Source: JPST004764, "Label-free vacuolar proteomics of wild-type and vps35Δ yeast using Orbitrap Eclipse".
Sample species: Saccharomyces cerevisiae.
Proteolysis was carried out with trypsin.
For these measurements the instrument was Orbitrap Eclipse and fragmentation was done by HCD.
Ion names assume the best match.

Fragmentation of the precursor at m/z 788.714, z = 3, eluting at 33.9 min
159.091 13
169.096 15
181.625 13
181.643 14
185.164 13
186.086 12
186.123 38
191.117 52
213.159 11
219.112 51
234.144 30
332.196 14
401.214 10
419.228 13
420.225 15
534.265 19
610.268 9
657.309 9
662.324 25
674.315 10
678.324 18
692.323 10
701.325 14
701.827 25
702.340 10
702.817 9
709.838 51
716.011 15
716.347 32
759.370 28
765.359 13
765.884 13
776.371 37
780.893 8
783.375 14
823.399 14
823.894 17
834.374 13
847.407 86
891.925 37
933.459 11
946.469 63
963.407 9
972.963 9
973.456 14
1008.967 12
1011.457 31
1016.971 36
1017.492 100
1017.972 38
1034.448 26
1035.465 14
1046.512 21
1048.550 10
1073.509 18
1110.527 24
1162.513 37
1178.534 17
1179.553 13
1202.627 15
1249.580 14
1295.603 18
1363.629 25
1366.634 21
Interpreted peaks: {"234.14": "y2", "420.23": "y3", "534.27": "y4", "662.32": "y6", "776.37": "y7", "847.41": "y8", "946.47": "y9", "1202.63": "y11", "765.88": "y14++", "823.40": "y15++", "891.93": "y16++", "973.46": "y17++", "1016.97": "y18++", "1073.51": "y19++", "716.01": "y19+++", "219.11": "b2", "332.20": "b3", "419.23": "b4", "834.37": "b7", "963.41": "b8", "1034.45": "b9", "1162.51": "b10", "674.32": "b11++", "709.84": "b12++", "759.37": "b13++", "972.96": "b18++", "401.21": "b4-H2O", "701.33": "b12-NH3++", "191.12": "a2", "186.09": "int AN", "159.09": "W immonium", "716.35": "y19+++ M+1", "823.89": "y15++ M+1"}
What it could be:
1. AFISYHDEAQK[Carbamidomethyl]AVANGANWSK [0.90]
Mods: carbamidomethylation on K11
Bond coverage: 17 of 20
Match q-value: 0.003
Protein: V-type proton ATPase catalytic subunit A (VMA1, P17255)
Position in protein: 1004-1024
Measured neutral mass: 2363.120 Da
Order not shown by the fragments: A1-F2, G16-A17, S20-K21